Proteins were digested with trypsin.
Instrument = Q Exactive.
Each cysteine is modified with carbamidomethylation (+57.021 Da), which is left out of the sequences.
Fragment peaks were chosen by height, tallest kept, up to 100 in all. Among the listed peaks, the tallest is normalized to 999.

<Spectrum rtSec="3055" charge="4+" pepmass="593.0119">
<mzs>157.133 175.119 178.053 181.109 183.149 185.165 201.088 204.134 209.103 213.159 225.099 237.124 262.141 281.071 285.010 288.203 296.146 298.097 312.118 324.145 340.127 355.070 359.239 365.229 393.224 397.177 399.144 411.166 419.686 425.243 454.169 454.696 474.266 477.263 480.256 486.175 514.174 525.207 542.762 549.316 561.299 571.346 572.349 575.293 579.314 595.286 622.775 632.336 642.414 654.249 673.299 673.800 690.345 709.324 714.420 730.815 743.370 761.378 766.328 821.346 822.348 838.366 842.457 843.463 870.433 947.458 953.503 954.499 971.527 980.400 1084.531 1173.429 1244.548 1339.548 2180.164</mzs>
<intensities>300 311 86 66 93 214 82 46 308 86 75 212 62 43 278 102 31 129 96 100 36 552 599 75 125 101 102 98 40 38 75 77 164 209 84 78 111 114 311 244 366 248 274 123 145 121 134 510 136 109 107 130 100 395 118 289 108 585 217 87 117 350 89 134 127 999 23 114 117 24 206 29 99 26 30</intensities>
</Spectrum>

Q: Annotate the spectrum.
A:
| m/z | ion |
|---|---|
| 157.13 | a2 |
| 175.12 | y1 |
| 181.11 | internal AH-CO |
| 201.09 | internal EA |
| 209.10 | internal AH |
| 225.10 | internal HS |
| 288.20 | y2 |
| 298.10 | internal CH |
| 324.15 | internal HW |
| 340.13 | internal HSD |
| 359.24 | y3 |
| 365.23 | a4 |
| 393.22 | b4 |
| 399.14 | internal TCH |
| 419.69 | b8++ |
| 454.17 | internal HSDN |
| 474.27 | y4 |
| 480.26 | b5 |
| 514.17 | internal DTCH |
| 542.76 | y9++ |
| 561.30 | y5 |
| 595.29 | b6 |
| 622.78 | y10++ |
| 632.34 | y6 |
| 673.30 | y11++ |
| 673.80 | y11++ iso1 |
| 709.32 | b7 |
| 730.82 | y12++ |
| 743.37 | y7-H2O |
| 761.38 | y7 |
| 766.33 | y13++ |
| 821.35 | b8-NH3 |
| 822.35 | y14-NH3++ |
| 838.37 | b8 |
| 947.46 | y8 |
| 980.40 | y17-NH3++ |
| 1244.55 | y10 |

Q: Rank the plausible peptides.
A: ALAHSDNEADTCHWEASDALR
Probability: 99%
Other possibilities: none

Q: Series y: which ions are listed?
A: y1, y2, y3, y4, y5, y6, y7, y8, y9, y10, y11, y12 and y13.